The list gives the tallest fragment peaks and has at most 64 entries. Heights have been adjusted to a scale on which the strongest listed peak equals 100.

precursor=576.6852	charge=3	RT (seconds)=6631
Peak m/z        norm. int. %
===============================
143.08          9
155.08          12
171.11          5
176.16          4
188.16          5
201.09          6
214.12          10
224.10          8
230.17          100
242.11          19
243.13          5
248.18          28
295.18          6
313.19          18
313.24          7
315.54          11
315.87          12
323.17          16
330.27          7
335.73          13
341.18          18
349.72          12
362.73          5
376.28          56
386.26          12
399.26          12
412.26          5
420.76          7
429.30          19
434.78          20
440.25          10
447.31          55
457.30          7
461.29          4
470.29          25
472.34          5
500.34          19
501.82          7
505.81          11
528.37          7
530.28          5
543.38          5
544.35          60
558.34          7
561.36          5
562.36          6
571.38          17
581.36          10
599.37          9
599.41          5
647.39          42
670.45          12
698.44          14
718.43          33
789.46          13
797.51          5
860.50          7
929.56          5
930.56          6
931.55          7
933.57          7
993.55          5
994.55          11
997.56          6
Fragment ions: 376.28 is y1 +K[TMT6plex]; 447.31 is y2 +A; 647.39 is y4 +AE; 718.43 is y5 +A; 789.46 is y6 +A; 860.50 is y7 +A; 599.37 is b4; 698.44 is b5 +V; 349.72 is b5++; 797.51 is b6 +V; 399.26 is b6++; 434.78 is b7++ +A; 470.29 is b8++ +A; 505.81 is b9++ +A; 429.30 is y2-H2O; 558.34 is y3-H2O; 581.36 is b4-H2O; 461.29 is b8-H2O++; 330.27 is a1; 571.38 is a4; 670.45 is a5; 214.12 is int AAA; 224.10 is int PGS-H2O; 242.11 is int PGS; 313.19 is int VAAA; 341.18 is int PGSV; 440.25 is int PGSVV; 230.17 is whole tag
Best hit: K[TMT6plex]PGSVVAAAAAEAK[TMT6plex]
Reliability: toss-up, 55%
Next best: [TMT6plex]-KPGSVVAAAAAEAK[TMT6plex] - toss-up, 45%
Protein: Methyl-CpG-binding protein 2 (MECP2, P51608)
Taxon: Homo sapiens
Observed mass: 1727.034 Da

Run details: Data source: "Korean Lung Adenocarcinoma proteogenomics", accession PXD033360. This sample is of Homo sapiens origin. The sample: material: lung tissue; clinical group: never-smoker lung adenocarcinoma without EGFR or ALK alteration; extract: tryptic peptides, high-pH reversed-phase fraction, global proteome; fraction: 17. The protein sample was treated with trypsin for digestion. Fragmentation was carried out by HCD, with Q Exactive as the instrument.